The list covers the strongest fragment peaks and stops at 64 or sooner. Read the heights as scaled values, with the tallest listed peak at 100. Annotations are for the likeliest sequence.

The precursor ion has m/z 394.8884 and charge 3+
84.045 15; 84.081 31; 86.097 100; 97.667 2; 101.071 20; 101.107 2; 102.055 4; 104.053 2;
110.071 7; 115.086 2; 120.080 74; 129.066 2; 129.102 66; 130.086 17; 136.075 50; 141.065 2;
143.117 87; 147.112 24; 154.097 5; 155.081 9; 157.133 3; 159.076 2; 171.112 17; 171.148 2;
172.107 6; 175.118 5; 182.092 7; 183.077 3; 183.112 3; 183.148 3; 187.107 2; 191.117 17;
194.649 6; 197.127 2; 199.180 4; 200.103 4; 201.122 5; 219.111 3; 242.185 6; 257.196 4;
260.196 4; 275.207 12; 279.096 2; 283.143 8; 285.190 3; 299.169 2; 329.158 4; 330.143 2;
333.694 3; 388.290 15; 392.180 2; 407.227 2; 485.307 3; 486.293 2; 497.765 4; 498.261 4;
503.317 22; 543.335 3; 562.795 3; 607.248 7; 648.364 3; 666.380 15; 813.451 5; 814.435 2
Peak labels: 84.045 Imm-Q-17, 84.081 Imm-K-17, 86.097 Imm-L/I, 101.071 Imm-Q, 101.107 Imm-K, 120.080 Imm-F, 129.102 y1-18, 130.086 y1-17, 136.075 Imm-Y, 143.117 a2, 147.112 y1, 171.112 b2, 172.107 int QA-28, 191.117 int AF-28, 194.649 y3(2+), 200.103 int QA, 219.111 int AF, 242.185 int LK, 257.196 y2-18, 275.207 y2, 279.096 int YN(deam), 299.169 b3, 333.694 y5(2+), 388.290 y3, 392.180 int YN(deam)L, 407.227 y6(2+), 485.307 y4-18, 486.293 y4-17, 498.261 y8-17(2+), 503.317 y4, 666.380 y5, 813.451 y6
Proposed peptide: GLQAFYN(deam)LKK, 99%
PTMs: deamidation on N7
Elemental formula: C56H87N13O15
Calculated mass: 1181.6445 Da
Bond coverage: 8 of 9
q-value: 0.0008
Neutral mass: 1181.643 Da
Order not fixed by the main ion series: G1-L2

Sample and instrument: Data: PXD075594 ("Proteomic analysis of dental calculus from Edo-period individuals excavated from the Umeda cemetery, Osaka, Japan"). Sample conditions: organism: Homo sapiens; material: dental calculus (archaeological). Proteins were cut into peptides with trypsin. MS instrument: Q Exactive Plus | fragmentation: HCD.